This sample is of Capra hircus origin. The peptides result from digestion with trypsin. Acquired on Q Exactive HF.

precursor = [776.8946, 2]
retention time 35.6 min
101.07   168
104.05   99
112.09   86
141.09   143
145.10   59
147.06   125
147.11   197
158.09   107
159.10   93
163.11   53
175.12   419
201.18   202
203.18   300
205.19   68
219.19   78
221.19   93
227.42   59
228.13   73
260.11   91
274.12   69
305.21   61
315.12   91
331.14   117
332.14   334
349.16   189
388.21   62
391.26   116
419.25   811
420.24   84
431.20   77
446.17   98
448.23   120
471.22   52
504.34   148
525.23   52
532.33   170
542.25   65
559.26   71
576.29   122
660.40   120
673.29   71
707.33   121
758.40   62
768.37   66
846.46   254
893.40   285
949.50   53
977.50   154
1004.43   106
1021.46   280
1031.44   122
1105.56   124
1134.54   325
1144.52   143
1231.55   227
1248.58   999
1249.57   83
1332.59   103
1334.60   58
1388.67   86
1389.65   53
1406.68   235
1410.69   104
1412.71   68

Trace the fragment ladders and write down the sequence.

The precursor m/z of 776.8946 at charge 2+ translates to a neutral mass of 1551.775 Da.

y-ion ladder, read starting at the C-terminus, from H2O plus a proton (19.018):
y1 175.12: +156.10 = R
y? 349.16: +174.04 = a gap (residues unknown)
y? 448.23: +99.07 = V
y? 576.29: +128.06 = Q
y? 707.33: +131.04 = M
y? 893.40: +186.07 = a mass that would fit W, or A + D, or E + G
y? 1021.46: +128.06 = Q
y? 1134.54: +113.08 = L/I
Between the last y ion and the whole peptide (MH+): 418.24 = N with the terminal +304.21

b series | from N-terminus | start H+ (1.007):
b1 419.25: +418.24 = N with the terminal +304.21
b2 532.33: +113.08 = L/I
b3 660.40: +128.07 = Q
b? 846.46: +186.06 = a mass that would fit W, or A + D, or E + G
b? 977.50: +131.04 = M
b? 1105.56: +128.06 = Q
What remains between the final b ion and the whole peptide (MH+, less water)? 429.21 = a gap (residues unknown)

Result: (+304.21)-NLQ[186.06 Da]MQV[174.04 Da]R, incomplete where a mass is shown. L = Leu or Ile.

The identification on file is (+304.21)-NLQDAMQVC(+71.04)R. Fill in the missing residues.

- DA: calculated 186.064, observed 186.06
- C(+71.04): calculated 174.046, observed 174.04
Peptide mass: 1551.780 Da (calculated).

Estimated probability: 90%
Assignments: y1 +R (175.12), y2 +C(+71.04) (349.16), y3 +V (448.23), y4 +Q (576.29), y5 +M (707.33), y7 +DA (893.40), y8 +Q (1021.46), y9 +L (1134.54), b1 +(+304.21)-N (419.25), b2 +L (532.33), b3 +Q (660.40), b5 +DA (846.46), b6 +M (977.50), b7 +Q (1105.56), y1-NH3 (158.09), y2-NH3 (332.14), y3-NH3 (431.20), y4-NH3 (559.26), y8-NH3 (1004.43), b4-NH3 (758.40), a1 (391.26), a2 (504.34), a6 (949.50), parent-NH3++ (768.37), QV internal (228.13), MQ internal (260.11), VC(+71.04) internal (274.12), AMQ internal (331.14), QDAM internal (446.17), Q immonium (101.07), M immonium (104.05), R-NH3 immonium (112.09)